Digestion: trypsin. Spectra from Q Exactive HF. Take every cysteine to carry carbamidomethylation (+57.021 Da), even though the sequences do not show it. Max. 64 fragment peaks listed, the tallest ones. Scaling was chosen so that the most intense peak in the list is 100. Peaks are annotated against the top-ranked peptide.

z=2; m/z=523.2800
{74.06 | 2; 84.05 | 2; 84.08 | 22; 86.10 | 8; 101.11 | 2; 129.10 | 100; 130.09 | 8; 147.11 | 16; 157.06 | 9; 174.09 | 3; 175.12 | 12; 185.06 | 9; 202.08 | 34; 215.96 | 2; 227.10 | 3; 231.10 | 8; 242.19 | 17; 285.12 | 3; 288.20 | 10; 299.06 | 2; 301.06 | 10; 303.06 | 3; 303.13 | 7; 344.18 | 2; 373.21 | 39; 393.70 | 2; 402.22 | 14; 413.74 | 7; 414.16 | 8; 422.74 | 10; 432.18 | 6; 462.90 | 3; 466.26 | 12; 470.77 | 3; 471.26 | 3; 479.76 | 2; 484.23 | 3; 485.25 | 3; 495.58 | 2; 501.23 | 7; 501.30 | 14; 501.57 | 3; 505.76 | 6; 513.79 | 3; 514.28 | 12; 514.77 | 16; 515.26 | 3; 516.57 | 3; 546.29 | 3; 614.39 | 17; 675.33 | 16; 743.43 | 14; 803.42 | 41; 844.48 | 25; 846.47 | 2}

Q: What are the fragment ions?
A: 129.10: y1-H2O+; 373.21: y3+; 202.08: b2+; 844.48: y7+; 84.08: immonium K-NH3; 242.19: IK internal; 614.39: y5+; 514.77: p-NH3++; 147.11: y1+; 501.30: y4+; 743.43: y6+; 514.28: p-H2O++; 422.74: y7++; 185.06: b2-NH3+; 231.10: TE internal; 86.10: immonium L/I; 414.16: b4-H2O+; 130.09: y1-NH3+; 413.74: y7-H2O++; 303.13: b3+; 432.18: b4+; 227.10: PE internal; 285.12: b3-H2O+; 174.09: a2+; 479.76: y8++; 74.06: immonium T; 84.05: immonium E-H2O; 101.11: immonium K; 344.18: TEI internal

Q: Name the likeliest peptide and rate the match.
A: SNTEIKPEK (confidence 99%)

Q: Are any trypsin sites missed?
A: Missed cleavages: none.

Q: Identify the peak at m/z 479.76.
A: m/z 479.76 is identified as y8++, representing the last 8 residues (NTEIKPEK), charge 2+.

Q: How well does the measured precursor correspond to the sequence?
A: Calc. m/z 523.2798, error +0.3 ppm.